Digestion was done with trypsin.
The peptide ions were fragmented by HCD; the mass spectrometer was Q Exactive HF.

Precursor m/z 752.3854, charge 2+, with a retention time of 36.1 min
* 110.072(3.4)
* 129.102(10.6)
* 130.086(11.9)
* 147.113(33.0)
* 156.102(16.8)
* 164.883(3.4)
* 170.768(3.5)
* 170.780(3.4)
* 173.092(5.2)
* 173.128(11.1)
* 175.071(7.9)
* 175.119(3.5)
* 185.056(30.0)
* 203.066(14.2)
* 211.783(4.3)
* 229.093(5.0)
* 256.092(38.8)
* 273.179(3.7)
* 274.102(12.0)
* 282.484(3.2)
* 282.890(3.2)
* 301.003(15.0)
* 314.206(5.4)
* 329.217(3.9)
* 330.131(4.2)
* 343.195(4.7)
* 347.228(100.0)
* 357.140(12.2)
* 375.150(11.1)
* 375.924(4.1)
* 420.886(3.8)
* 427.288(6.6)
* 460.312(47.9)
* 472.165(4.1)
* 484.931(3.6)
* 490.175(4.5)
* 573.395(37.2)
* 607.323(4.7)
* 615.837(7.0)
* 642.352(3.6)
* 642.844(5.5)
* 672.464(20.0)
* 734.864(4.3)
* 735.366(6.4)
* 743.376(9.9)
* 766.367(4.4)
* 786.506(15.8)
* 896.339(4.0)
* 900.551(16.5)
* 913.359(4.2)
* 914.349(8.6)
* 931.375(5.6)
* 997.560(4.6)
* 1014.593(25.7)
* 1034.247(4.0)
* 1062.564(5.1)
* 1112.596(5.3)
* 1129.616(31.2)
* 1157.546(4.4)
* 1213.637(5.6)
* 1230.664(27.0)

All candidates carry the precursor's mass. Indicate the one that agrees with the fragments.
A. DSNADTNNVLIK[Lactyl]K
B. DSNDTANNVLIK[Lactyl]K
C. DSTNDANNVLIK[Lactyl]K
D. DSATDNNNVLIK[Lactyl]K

Answer: D, DSATDNNNVLIK[Lactyl]K. Matched b and y ions per candidate: 10 for A, 10 for B, 10 for C and 17 for D.

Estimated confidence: fairly confident
Annotation: y1-18 at 129.10; y1-17 at 130.09; y1 at 147.11; int(AT) at 173.09; a2 at 175.07; b2-18 at 185.06; b2 at 203.07; int(NN) at 229.09; b3-18 at 256.09; b3 at 274.10; int(IK[Lactyl]) at 314.21; y2-18 at 329.22; y2 at 347.23; b4-18 at 357.14; b4 at 375.15; int(LIK[Lactyl]) at 427.29; y3 at 460.31; b5-18 at 472.17; b5 at 490.18; y4 at 573.40; y10-17^2+ at 607.32; y10^2+ at 615.84; y11-18^2+ at 642.35; y11-17^2+ at 642.84; y5 at 672.46; precursor-18^2+ at 743.38; y6 at 786.51; y7 at 900.55; b9-18 at 913.36; b9-17 at 914.35; b9 at 931.38; y8-17 at 997.56; y8 at 1014.59; y9-17 at 1112.60; y9 at 1129.62; b11 at 1157.55; y10-17 at 1213.64; y10 at 1230.66